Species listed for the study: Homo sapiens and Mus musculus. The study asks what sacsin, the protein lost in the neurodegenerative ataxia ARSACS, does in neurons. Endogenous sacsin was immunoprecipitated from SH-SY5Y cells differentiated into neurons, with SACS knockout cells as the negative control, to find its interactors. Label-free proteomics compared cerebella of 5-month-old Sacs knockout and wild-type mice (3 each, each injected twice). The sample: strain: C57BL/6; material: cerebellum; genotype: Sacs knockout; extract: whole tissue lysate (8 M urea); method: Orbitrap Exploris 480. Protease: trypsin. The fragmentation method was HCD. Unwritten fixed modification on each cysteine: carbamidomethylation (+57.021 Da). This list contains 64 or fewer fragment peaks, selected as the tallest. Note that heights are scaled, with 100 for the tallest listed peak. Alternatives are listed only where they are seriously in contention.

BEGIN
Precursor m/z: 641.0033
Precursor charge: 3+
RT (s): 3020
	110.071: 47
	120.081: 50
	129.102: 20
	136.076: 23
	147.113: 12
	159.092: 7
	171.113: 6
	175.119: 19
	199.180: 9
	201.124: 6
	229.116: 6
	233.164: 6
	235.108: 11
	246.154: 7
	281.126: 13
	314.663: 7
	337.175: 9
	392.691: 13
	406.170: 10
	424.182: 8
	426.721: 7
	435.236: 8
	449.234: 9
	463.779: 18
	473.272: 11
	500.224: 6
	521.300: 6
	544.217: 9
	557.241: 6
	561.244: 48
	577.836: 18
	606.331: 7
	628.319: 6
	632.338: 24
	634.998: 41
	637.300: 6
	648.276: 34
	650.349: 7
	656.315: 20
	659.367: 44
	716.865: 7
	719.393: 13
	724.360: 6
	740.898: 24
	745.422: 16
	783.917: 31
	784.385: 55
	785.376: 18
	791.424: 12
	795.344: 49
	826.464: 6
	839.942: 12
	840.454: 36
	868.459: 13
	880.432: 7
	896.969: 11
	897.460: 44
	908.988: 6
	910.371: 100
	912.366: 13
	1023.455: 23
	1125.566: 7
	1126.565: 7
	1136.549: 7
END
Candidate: QGGPTYYIDTNALRVPR, near certain
Modifications: none
Formula: C85H133N25O26
Matched intensity: 21%
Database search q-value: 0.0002
Measured neutral mass: 1919.988 Da
Residues whose order the peaks leave open: I8-D9, T10-P16
Peak labels:
  136.076 immonium Y
  175.119 y1
  424.182 b5-NH3
  463.779 y8 2+
  577.836 y10 2+
  634.998 precursor-H2O 3+
  659.367 y11 2+
  740.898 y12 2+
  791.424 y13 2+
  839.942 y14 2+
  868.459 y15 2+
  896.969 y16 2+